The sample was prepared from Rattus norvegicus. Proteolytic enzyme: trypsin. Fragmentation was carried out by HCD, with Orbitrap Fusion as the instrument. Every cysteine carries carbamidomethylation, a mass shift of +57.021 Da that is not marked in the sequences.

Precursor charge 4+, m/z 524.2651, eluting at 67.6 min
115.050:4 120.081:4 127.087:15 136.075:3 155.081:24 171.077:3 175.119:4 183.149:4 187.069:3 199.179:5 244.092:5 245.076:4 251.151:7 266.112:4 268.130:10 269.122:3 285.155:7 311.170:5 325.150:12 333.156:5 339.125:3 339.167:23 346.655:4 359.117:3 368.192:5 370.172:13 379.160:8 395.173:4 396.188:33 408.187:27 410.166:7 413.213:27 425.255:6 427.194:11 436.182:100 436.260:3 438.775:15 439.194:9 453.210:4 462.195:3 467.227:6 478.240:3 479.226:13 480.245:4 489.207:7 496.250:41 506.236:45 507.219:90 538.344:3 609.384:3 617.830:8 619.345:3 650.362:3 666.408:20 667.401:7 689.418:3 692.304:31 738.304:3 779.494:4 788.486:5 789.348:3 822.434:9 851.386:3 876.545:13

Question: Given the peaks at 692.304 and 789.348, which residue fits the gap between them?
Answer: Measured gap 97.044 versus residue mass 97.053: a match to proline (P).

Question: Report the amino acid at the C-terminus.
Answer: Arginine, i.e. R.

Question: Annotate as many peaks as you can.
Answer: 175.119 is y1 +R, 538.344 is y4 +IHL, 609.384 is y5 +A, 666.408 is y6 +G, 779.494 is y7 +L, 876.545 is y8 +P, 438.775 is y8++, 617.830 is y12++, 251.151 is b2 +LH, 692.304 is b5 +YYD, 346.655 is b5++, 789.348 is b6 +P, 136.075 is immonium Y

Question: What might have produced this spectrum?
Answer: LHYYDPAGGEDPLGAIHLR, probability 0.99

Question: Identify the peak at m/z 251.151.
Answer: The ion at m/z 251.151 is b2, corresponding to the first 2 residues (LH), charge 1+.

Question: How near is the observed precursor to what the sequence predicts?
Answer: The computed m/z is 524.2655; the error is therefore -0.8 ppm.

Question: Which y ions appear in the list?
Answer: y1, y4, y5, y6, y7, y8 and y12.